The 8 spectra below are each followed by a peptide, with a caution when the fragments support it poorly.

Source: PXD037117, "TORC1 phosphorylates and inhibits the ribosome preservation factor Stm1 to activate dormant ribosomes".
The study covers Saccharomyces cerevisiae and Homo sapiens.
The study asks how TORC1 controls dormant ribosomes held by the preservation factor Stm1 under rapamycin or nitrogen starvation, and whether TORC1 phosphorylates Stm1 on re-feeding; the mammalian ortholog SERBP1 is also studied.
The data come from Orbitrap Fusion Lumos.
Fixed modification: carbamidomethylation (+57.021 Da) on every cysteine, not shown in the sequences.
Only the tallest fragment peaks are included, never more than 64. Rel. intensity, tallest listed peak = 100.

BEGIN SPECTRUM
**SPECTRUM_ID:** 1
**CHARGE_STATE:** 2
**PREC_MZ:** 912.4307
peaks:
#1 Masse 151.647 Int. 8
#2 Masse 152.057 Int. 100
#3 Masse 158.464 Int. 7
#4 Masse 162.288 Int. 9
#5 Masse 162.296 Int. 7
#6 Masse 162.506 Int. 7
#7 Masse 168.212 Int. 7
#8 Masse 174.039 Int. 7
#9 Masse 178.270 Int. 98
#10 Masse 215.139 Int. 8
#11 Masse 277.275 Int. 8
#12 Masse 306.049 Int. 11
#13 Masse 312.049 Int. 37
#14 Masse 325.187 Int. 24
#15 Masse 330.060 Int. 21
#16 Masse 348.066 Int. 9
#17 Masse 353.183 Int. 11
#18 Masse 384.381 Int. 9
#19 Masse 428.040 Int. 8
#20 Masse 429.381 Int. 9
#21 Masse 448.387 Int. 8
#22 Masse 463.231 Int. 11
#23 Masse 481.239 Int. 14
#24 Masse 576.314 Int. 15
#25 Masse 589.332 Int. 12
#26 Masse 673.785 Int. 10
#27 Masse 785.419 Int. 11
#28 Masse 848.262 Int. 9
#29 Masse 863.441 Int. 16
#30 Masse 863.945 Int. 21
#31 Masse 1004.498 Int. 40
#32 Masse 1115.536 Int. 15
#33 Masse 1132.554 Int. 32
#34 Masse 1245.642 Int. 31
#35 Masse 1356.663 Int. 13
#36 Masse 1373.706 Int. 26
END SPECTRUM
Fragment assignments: none made
Potential peptides: no peptide assigned
Observed mass: 1822.847 Da

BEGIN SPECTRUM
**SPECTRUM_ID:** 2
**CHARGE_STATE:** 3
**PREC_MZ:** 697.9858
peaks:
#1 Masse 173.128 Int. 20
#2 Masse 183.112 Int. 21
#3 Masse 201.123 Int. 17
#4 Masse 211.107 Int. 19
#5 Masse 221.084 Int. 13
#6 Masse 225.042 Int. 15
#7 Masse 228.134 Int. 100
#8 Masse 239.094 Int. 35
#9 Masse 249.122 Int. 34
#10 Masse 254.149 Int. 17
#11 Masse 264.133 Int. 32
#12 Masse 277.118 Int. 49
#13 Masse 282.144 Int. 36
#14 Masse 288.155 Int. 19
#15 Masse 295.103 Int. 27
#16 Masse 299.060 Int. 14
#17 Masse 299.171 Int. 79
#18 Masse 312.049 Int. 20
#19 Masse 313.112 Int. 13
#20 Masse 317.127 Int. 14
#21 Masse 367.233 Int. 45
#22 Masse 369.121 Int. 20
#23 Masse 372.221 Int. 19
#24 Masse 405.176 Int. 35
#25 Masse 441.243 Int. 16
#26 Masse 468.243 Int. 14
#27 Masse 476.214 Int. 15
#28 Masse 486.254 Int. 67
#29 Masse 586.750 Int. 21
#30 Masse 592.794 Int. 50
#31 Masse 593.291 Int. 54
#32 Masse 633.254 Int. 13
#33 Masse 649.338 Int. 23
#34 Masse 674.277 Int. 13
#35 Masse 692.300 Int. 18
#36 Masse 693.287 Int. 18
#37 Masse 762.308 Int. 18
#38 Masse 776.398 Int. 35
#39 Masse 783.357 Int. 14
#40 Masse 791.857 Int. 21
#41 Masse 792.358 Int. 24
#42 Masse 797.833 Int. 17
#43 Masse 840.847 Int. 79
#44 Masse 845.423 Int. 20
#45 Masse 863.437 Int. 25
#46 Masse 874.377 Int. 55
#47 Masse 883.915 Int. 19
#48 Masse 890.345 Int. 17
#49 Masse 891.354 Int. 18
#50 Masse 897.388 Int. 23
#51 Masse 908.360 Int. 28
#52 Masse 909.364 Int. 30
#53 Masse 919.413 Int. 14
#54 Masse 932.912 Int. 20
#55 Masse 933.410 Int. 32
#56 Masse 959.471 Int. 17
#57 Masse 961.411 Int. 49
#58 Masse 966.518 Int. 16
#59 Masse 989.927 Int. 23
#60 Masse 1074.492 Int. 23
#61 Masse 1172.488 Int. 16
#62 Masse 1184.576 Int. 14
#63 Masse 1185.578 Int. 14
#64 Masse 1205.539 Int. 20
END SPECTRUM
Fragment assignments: y3 +PQK = 372.221; y7 = 874.377; y8 +S = 961.411; y9 +L = 1074.492; y10 +M = 1205.539; y15^2+ = 840.847; y16^2+ +L = 897.388; y17^2+ +A = 932.912; y18^2+ +N = 989.927; b2 +LN = 228.134; b3 +A = 299.171; y4-H3PO4 = 441.243; y7-H3PO4 = 776.398; y8-H3PO4 = 863.437; y15-H3PO4^2+ = 791.857; y17-H3PO4^2+ = 883.915; b2-NH3 = 211.107; b3-NH3 = 282.144; prec-NH3^3+ = 692.300; internal LS-CO = 173.128; internal LS-H2O = 183.112; internal LS = 201.123; internal LSS = 288.155; y15-H3PO4^2+ M+1 = 792.358; y17^2+ M+1 = 933.410
Potential peptides:
  LNALSSDADMLSPTHS(+79.97)PQK (almost certain, 98%)
PTMs: phosphorylation on S16; Formula: C84H139N24O34PS; Bond coverage: 9 of 18; Observed mass: 2090.936 Da

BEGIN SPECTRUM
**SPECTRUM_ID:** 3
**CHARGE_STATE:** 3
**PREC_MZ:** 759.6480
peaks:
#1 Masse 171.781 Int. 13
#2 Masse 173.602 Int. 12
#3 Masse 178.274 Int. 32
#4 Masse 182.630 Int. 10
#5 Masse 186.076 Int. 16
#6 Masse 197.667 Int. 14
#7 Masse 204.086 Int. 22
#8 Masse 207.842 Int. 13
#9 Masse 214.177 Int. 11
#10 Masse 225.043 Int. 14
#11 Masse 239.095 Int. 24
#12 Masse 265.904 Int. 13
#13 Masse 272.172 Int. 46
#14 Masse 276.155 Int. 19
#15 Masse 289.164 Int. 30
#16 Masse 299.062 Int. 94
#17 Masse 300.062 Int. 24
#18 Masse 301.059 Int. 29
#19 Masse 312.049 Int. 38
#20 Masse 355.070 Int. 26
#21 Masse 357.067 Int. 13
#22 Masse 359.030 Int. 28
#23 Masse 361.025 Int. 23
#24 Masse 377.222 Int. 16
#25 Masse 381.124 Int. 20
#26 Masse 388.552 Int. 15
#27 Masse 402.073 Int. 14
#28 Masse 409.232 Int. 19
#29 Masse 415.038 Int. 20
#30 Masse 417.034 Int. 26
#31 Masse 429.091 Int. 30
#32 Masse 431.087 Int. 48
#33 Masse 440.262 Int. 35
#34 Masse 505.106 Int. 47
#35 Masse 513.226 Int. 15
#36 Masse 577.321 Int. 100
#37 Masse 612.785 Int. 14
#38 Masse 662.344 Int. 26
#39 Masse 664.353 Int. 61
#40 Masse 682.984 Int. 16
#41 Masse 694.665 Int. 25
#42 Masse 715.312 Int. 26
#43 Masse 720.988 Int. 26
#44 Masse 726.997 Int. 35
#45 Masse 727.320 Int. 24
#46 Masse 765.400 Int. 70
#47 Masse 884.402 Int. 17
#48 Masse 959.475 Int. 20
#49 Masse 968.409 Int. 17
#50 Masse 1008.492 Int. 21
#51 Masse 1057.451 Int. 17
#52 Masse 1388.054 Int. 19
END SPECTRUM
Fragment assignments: none made
Potential peptides: none found
Observed mass: 2275.922 Da

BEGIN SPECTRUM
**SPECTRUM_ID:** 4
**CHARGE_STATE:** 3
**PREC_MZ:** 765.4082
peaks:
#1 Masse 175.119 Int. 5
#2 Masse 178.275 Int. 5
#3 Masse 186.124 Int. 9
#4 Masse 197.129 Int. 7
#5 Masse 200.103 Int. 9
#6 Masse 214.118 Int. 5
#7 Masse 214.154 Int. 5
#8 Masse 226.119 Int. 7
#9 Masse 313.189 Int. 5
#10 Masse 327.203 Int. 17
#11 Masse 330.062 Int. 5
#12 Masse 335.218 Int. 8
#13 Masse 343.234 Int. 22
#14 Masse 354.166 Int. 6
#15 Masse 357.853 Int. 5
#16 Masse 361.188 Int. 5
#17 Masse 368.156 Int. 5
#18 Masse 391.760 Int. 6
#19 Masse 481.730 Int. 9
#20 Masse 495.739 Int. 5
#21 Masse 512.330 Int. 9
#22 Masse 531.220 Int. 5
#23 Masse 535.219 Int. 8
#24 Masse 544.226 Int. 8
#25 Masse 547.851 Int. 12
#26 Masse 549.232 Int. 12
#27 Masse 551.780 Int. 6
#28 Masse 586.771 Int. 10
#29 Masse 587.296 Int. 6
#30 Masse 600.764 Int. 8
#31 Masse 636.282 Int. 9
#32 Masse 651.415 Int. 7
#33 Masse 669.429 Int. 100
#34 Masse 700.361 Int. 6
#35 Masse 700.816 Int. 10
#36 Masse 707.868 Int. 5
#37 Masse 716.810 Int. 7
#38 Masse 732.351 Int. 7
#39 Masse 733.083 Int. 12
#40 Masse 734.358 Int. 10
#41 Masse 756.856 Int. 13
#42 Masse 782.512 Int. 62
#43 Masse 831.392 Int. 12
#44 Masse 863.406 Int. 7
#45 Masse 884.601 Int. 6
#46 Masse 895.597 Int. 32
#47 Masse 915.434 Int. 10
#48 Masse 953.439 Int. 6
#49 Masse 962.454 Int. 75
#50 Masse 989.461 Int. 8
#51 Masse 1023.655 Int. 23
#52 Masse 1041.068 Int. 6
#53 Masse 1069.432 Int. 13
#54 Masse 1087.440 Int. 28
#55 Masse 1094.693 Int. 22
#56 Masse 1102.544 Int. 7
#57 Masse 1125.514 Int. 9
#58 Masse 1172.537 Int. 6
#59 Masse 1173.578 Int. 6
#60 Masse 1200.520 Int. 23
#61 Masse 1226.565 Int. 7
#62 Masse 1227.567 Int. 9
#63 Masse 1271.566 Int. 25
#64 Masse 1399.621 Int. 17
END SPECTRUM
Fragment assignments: y3 +PVK = 343.234; y6 +PTK = 669.429; y6^2+ = 335.218; y7 +L = 782.512; y7^2+ = 391.760; y8 +I = 895.597; y9 +Q = 1023.655; y9^2+ = 512.330; y10 +A = 1094.693; y10^2+ = 547.851; b2 +NV = 214.118; b3 +F = 361.188; b9 = 1087.440; b9^2+ = 544.226; b10 +I = 1200.520; b10^2+ = 600.764; b11 +A = 1271.566; b11^2+ = 636.282; b12 +Q = 1399.621; b13^2+ +I = 756.856; y6-H2O = 651.415; b7-H3PO4 = 831.392; b9-H3PO4 = 989.461; b9-H2O = 1069.432; b9-H2O^2+ = 535.219; b10-H3PO4 = 1102.544; b10-H3PO4^2+ = 551.780; b11-H3PO4 = 1173.578; b11-H3PO4^2+ = 587.296; b13-H3PO4^2+ = 707.868; a2 = 186.124; a10 = 1172.537; internal PV = 197.129; internal AQ = 200.103; internal IAQ = 313.189; internal PTK = 327.203
Potential peptides:
  NVFRNS(+79.97)MTGIAQILPTKPVK (highly likely, 95%)
PTMs: phosphorylation on S6; Formula: C99H169N28O30PS; Bond coverage: 9 of 19; Observed mass: 2293.203 Da

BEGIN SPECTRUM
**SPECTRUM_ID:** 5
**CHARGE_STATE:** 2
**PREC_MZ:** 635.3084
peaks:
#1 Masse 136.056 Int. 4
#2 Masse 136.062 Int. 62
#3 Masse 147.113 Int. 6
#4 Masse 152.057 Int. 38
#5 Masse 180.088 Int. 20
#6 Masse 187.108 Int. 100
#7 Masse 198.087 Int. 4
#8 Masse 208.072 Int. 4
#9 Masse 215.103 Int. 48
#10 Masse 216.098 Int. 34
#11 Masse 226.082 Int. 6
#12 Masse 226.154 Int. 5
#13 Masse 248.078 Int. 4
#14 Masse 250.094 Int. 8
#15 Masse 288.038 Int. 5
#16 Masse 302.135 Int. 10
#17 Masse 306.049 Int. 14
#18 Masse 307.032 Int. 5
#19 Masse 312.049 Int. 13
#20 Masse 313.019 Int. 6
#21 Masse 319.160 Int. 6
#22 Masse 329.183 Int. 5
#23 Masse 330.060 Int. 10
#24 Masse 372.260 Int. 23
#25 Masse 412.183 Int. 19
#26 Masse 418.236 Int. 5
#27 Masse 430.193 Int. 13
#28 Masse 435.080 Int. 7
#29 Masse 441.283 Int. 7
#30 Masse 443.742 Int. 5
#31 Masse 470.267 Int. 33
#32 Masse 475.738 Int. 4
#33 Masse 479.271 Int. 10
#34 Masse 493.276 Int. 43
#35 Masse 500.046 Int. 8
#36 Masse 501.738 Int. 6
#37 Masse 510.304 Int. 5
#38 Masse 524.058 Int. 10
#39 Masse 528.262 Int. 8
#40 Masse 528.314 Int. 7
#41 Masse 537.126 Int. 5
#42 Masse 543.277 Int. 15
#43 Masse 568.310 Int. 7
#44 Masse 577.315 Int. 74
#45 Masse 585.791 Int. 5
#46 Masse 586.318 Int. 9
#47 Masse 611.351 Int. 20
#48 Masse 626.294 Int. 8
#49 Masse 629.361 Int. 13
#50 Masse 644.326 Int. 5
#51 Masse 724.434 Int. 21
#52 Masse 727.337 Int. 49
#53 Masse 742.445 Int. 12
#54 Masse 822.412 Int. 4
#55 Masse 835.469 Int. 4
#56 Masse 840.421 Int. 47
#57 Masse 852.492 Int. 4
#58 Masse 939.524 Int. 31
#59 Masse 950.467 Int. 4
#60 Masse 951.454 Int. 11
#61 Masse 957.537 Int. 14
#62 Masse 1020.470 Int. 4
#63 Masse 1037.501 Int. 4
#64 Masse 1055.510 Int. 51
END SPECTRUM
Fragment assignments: y1 +K = 147.113; y3 +PK = 372.260; y5 +SS(+79.97) = 626.294; y6 +T = 727.337; y7 +I = 840.421; y9 +SQ = 1055.510; y9^2+ = 528.262; b2 +DV = 215.103; b3 +S = 302.135; b4 +Q = 430.193; b5 +I = 543.277; b6 +T = 644.326; y4-H3PO4 = 441.283; y5-H3PO4 = 528.314; y6-H3PO4 = 629.361; y7-H3PO4 = 742.445; y7-H2O = 822.412; y8-H2O = 950.467; y8-NH3 = 951.454; y8-H2O^2+ = 475.738; y9-H3PO4 = 957.537; y9-H2O = 1037.501; y9-H3PO4^2+ = 479.271; b4-H2O = 412.183; a2 = 187.108; prec-H3PO4^2+ = 586.318; internal SQ-H2O = 198.087; internal SQ = 216.098; internal PK = 226.154; internal SQI = 329.183
Potential peptides:
  DVSQITSS(+79.97)PKK (highly likely, 95%)
  DVSQITS(+79.97)SPKK (less likely, 5%)
PTMs: phosphorylation on S8; Formula: C50H89N14O22P; Bond coverage: 7 of 10; Observed mass: 1268.602 Da

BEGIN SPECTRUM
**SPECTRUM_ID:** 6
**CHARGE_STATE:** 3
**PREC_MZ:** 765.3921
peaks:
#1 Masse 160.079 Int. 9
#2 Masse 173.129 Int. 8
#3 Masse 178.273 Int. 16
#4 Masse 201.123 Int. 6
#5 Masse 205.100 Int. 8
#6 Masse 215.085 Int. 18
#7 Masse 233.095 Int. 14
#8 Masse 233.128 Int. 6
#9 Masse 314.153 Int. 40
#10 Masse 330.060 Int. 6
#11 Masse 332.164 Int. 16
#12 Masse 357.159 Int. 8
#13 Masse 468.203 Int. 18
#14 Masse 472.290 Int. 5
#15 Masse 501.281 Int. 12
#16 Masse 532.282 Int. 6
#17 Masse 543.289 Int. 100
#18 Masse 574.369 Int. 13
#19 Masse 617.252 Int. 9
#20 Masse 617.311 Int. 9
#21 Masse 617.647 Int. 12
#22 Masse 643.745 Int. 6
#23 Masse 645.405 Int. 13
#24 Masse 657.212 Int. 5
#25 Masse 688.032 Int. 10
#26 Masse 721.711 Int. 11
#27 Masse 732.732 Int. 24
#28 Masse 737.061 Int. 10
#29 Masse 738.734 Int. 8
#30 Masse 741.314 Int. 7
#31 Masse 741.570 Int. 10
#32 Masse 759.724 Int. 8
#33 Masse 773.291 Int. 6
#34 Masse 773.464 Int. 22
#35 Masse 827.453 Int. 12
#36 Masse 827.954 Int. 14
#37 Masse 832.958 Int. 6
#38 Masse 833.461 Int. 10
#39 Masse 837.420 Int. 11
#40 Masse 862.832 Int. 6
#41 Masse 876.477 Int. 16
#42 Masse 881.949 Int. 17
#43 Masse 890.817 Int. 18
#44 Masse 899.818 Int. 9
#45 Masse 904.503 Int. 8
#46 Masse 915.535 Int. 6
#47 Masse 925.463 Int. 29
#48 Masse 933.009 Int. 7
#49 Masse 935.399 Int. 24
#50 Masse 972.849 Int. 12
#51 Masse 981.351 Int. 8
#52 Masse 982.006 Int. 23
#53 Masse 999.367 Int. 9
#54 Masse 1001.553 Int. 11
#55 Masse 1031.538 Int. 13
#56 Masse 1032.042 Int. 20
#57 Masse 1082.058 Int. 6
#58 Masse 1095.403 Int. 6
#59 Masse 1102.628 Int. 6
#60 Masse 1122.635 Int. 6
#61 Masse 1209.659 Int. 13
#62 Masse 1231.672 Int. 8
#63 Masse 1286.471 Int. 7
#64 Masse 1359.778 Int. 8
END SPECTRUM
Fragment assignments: none made
Potential peptides: no confident match
Observed mass: 2293.154 Da

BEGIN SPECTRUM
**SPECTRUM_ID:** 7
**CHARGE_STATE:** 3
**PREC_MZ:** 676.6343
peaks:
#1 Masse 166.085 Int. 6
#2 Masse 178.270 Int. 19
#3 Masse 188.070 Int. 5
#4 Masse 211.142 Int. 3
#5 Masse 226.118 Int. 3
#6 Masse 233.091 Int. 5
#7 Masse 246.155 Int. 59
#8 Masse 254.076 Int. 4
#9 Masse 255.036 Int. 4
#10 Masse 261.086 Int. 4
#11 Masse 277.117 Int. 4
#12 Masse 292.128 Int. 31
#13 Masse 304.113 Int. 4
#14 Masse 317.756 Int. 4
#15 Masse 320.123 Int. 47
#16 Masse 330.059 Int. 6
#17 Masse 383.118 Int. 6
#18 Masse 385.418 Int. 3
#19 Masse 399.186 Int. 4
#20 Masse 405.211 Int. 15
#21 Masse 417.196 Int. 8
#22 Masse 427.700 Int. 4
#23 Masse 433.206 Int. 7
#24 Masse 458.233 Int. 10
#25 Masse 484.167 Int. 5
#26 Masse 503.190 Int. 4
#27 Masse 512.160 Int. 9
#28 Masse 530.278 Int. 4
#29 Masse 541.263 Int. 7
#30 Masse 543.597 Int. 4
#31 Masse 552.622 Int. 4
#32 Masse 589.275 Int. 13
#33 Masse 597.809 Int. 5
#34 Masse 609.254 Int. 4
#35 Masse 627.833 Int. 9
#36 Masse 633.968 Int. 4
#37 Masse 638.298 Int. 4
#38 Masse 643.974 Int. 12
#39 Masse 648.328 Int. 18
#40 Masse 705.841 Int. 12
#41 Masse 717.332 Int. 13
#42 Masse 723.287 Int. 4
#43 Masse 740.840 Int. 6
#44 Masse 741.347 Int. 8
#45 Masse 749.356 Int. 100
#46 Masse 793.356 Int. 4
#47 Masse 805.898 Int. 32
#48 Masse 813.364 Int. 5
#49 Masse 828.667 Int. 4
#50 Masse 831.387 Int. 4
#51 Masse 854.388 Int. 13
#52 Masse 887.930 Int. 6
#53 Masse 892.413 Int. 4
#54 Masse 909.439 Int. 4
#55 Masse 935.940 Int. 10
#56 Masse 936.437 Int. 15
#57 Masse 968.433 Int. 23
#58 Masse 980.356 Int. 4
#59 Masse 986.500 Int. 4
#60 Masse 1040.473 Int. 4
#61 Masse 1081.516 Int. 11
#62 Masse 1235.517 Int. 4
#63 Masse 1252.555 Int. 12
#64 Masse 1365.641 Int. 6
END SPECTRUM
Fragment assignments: y2 +AR = 246.155; y4 +PD = 458.233; y5 +M = 589.275; y6 +Q = 717.332; y7 +H = 854.388; y7^2+ = 427.700; y8 +N = 968.433; y9 +I = 1081.516; y9^2+ = 541.263; y10^2+ +L = 597.809; y11^2+ +T = 648.328; y12^2+ +D = 705.841; y13^2+ +S = 749.356; y14^2+ +I = 805.898; b2 +SS(+79.97) = 255.036; y13-NH3^2+ = 740.840; b3-H3PO4 = 320.123; b4-H3PO4 = 433.206; prec-H3PO4^3+ = 643.974; internal SDT = 304.113; internal ISDT = 417.196; y13-NH3^2+ M+1 = 741.347
Potential peptides:
  SS(+79.97)YISDTLINHQMPDAR (about even, 60%)
  S(+79.97)SYISDTLINHQMPDAR (about even, 40%)
Observed mass: 2026.881 Da

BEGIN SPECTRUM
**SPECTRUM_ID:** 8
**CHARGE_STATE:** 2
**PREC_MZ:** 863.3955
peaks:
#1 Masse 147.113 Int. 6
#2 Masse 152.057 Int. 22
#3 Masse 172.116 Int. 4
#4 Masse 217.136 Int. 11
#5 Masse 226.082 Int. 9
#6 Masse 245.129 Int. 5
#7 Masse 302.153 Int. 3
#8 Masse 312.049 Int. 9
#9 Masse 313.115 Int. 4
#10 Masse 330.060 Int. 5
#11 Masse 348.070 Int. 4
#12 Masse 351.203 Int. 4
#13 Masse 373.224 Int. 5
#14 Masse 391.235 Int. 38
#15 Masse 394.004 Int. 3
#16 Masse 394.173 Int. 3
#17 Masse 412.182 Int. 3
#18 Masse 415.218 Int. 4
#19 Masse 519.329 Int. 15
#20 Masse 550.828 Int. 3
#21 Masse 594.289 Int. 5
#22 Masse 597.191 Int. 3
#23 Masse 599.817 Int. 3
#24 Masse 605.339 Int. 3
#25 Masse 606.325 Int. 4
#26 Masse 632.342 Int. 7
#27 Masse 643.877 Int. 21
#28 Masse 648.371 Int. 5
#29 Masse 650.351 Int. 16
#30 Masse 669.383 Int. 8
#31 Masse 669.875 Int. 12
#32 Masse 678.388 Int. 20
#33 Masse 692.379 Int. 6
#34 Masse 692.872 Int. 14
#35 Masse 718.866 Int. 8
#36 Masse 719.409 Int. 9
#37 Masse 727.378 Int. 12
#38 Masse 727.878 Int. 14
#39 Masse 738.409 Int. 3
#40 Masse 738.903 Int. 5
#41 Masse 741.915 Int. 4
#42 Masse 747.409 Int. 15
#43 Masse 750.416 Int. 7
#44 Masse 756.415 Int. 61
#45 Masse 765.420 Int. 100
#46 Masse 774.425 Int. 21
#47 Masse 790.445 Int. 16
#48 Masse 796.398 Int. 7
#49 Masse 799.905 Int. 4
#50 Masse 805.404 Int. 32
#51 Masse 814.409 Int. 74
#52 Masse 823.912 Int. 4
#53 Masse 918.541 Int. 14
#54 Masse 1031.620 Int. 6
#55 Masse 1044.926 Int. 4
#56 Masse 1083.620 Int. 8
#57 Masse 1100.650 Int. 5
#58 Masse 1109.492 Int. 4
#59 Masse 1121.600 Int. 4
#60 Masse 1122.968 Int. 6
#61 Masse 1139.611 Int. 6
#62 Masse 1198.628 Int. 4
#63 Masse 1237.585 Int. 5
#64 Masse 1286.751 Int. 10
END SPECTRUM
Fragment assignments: y1 +K = 147.113; y3 +PF = 391.235; y4 +K = 519.329; y5 +E = 648.371; y6 +A = 719.409; y7 +A = 790.445; y8 +K = 918.541; y9 +L = 1031.620; y10 +S(+79.97) = 1198.628; y10^2+ = 599.817; y12^2+ +SV = 692.872; y3-H2O = 373.224; y10-H3PO4 = 1100.650; y10-H3PO4^2+ = 550.828; y12-H3PO4 = 1286.751; y12-H3PO4^2+ = 643.877; y13-H3PO4^2+ = 727.378; b6-H3PO4 = 597.191; b11-H3PO4 = 1109.492; b12-H3PO4 = 1237.585; prec-H3PO4^2+ = 814.409; y13-H3PO4^2+ M+1 = 727.878
Potential peptides:
  SSS(+79.97)SVS(+79.97)LKAAEKPFK (more likely than not, 75%)
  S(+79.97)SSSVS(+79.97)LKAAEKPFK (less likely, 20%)
Observed mass: 1724.776 Da